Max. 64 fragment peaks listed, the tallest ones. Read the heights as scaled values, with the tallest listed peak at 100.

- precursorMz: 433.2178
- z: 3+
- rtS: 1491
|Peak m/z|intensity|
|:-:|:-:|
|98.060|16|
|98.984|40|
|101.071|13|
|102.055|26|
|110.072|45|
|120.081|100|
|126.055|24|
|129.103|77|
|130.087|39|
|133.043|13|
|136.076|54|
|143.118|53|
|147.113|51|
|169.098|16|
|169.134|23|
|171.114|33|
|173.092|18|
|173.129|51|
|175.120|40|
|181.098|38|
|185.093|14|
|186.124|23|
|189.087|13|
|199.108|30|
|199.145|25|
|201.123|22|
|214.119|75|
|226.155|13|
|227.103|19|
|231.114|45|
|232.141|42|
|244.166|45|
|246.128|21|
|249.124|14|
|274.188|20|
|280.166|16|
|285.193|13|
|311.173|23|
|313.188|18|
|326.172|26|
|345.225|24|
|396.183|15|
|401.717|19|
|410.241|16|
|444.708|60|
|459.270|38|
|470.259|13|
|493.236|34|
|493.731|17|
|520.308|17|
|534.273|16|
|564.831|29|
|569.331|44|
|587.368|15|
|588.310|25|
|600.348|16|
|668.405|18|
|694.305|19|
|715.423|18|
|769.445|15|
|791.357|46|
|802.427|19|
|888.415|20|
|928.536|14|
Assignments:
- 129.103: y1-H2O
- 130.087: y1-NH3
- 133.043: immonium C(cam)
- 147.113: y1
- 186.124: a3
- 214.119: b3
- 285.193: y3-H2O
- 313.188: b4
- 396.183: y7 2+
- 410.241: b5
- 444.708: y8 2+
- 493.236: y9 2+
- 534.273: y5
- 694.305: y6
- 791.357: y7
- 888.415: y8
Call: GGVVPPPC[+57.0215]C[+57.0215]AGVK (99%)
Mods: carbamidomethylation on C8 and carbamidomethylation on C9; Chemical formula: C55H92N16O16S2; Theoretical neutral mass: 1296.6319 Da; Matched intensity: 29%; Observed mass: 1296.632 Da; Stretches of unproven order: G1-V3, C9-V12

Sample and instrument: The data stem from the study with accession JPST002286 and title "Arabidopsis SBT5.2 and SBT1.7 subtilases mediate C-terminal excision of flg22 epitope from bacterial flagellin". The study sought Arabidopsis apoplastic proteases that cleave bacterial flagellin at the C-terminus of the flg22 epitope. Proteins secreted into submerged culture medium were separated by native two-dimensional electrophoresis, active gel pieces were found with a fluorescence-quenching substrate and identified by in-gel digestion proteomics. Flagellin digests made with medium from wild-type and subtilase mutant plants were compared, and the leaf apoplast proteome was compared with the submerged culture medium proteome. Experimental condition: organism: Arabidopsis thaliana; strain: Columbia; material: submerged culture medium; genotype: wild type; medium: B5 liquid medium with 1% sucrose; extract: Lys-C/trypsin digest. Proteins were digested with trypsin. Spectra from Q Exactive, fragmentation method HCD.